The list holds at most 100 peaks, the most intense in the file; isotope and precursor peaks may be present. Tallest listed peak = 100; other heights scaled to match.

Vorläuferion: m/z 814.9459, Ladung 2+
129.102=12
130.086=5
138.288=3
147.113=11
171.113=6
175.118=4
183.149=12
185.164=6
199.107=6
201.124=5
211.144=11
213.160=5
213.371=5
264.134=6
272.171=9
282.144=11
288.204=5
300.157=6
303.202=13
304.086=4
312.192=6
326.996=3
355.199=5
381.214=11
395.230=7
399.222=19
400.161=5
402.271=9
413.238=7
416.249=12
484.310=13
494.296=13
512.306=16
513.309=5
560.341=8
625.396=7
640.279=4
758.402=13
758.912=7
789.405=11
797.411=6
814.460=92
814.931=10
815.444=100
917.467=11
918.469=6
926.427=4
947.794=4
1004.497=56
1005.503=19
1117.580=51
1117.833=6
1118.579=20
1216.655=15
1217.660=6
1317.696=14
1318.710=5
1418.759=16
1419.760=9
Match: IPTTVLSQNDSAVGVK
Confidence: very strong
Alternatives: none
Modified residues: none
Chemical formula: C70H121N19O25
Mass error: -0.5 ppm
Intensity explained: 61%
Cleavages seen: 12 of 15
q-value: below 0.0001
Neutral mass: 1627.877 Da
Residues whose order the peaks leave open: N9-D10, S11-A12, G14-V15
Labelled peaks: 129.102 y1-H2O; 130.086 y1-NH3; 147.113 y1; 171.113 int(AV); 183.149 a2; 185.164 int(VL-CO); 199.107 int(PT); 201.124 int(TV); 211.144 b2; 213.160 int(VL); 282.144 int(PTT-H2O); 300.157 int(PTT); 303.202 y3; 312.192 b3; 395.230 b4-H2O; 399.222 int(PTTV); 402.271 y4; 413.238 b4; 484.310 a5; 494.296 b5-H2O; 512.306 b5; 513.309 b5 13C; 560.341 y6; 625.396 b6; 758.402 y15²⁺; 789.405 y8; 917.467 y9; 918.469 y9 13C; 1004.497 y10; 1005.503 y10 13C; 1117.580 y11; 1118.579 y11 13C; 1216.655 y12; 1217.660 y12 13C; 1317.696 y13; 1318.710 y13 13C; 1418.759 y14; 1419.760 y14 13C

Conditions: The specimen is from Maribacter sp. MAR_2009_72. Sample details: strain: MAR_2009_72 (DSM 29384); material: cells; medium: HaHa_100V with 0.3 g/L casamino acids; treatment: galactose; dose: 2 g/L; time: harvest at OD600 0.25. Digestion was done with trypsin. Measured on Q Exactive HF (HCD).